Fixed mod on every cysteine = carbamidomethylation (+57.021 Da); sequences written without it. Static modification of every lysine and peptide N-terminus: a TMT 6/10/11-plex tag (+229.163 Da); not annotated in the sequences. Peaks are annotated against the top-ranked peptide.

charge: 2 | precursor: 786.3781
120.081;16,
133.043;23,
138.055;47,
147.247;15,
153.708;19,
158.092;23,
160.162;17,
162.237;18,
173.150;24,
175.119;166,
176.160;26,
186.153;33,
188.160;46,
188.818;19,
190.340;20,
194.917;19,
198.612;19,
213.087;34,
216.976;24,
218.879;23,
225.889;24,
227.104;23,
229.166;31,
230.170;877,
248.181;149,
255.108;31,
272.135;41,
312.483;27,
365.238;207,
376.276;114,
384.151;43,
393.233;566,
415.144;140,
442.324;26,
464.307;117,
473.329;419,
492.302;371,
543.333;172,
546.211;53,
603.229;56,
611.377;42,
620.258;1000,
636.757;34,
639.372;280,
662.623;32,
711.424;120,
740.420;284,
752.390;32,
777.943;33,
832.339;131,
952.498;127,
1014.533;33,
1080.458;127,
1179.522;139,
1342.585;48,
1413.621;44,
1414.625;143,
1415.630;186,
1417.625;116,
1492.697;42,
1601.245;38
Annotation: 175.119 -> y1 +R | 620.258 -> y5 | 832.339 -> y7 +PD | 1080.458 -> y9 +FT | 1179.522 -> y10 +V | 393.233 -> b1 +Y | 492.302 -> b2 +V | 639.372 -> b3 +F | 740.420 -> b4 +T | 952.498 -> b6 +PD | 158.092 -> y1-NH3 | 272.135 -> y2-NH3 | 546.211 -> y4-NH3 | 603.229 -> y5-NH3 | 365.238 -> a1 | 464.307 -> a2 | 611.377 -> a3 | 213.087 -> int PD | 384.151 -> int PDGN | 120.081 -> Imm-F | 133.043 -> Imm-C(cam) | 230.170 -> cleaved tag
Likeliest peptide: YVFTPDGNCNR
Assignment confidence: 99%
Elemental formula: C65[13C]4H103N18[15N]O21S | Calculated monoisotopic mass: 1570.7401 Da | Mass error: +1.0 ppm | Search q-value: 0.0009 | Protein match: WD repeat domain phosphoinositide-interacting protein 4 (WDR45, Q9Y484) | Position in protein: 335-345 | Taxon: Homo sapiens | Neutral mass: 1570.742 Da | Stretches of unproven order: P5-D6, G7-N10

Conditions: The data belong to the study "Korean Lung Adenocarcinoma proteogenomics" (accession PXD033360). Species: Homo sapiens. The sample: material: lung tissue; clinical group: never-smoker lung adenocarcinoma without EGFR or ALK alteration; extract: tryptic peptides, high-pH reversed-phase fraction, global proteome; fraction: 23. The digest was prepared with trypsin. Fragmentation by HCD; spectra measured on Q Exactive.